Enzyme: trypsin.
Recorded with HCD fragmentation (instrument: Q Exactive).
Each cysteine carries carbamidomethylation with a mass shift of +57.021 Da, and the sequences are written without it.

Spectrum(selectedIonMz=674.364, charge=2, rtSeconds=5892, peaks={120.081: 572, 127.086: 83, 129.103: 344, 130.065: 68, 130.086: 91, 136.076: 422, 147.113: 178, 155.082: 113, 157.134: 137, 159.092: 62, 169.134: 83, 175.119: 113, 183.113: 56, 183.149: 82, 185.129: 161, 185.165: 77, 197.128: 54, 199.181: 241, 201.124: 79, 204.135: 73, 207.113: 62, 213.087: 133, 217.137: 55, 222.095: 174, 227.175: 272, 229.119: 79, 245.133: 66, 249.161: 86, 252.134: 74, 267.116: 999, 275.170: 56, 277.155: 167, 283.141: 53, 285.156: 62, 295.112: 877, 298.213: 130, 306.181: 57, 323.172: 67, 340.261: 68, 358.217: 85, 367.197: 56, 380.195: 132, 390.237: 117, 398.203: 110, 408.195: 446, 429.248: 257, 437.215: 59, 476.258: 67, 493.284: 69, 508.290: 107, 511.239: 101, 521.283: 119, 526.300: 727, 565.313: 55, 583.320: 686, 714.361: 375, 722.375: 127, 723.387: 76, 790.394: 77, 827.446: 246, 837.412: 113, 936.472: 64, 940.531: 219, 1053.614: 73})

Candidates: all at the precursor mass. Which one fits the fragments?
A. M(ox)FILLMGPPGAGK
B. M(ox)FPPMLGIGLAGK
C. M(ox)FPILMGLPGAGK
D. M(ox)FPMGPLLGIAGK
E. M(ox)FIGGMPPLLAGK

A
Matched fragment ions of the b and y series: 13 for A, 5 for B, 6 for C, 5 for D and 7 for E.

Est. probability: 99%
Peak labels: [(147.113, "y1"), (204.135, "y2"), (275.170, "y3"), (429.248, "y5"), (526.300, "y6"), (583.320, "y7"), (714.361, "y8"), (827.446, "y9"), (940.531, "y10"), (1053.614, "y11"), (295.112, "b2"), (408.195, "b3"), (521.283, "b4"), (129.103, "y1-H2O"), (130.086, "y1-NH3"), (267.116, "a2"), (493.284, "a4"), (127.086, "GP-CO internal"), (155.082, "GP internal"), (199.181, "IL-CO internal"), (217.137, "LM-CO internal"), (227.175, "IL internal"), (245.133, "LM internal"), (252.134, "GPP internal"), (283.141, "PGAG internal"), (323.172, "PPGA internal"), (340.261, "ILL internal"), (358.217, "LLM internal"), (380.195, "PPGAG internal"), (120.081, "imm F")]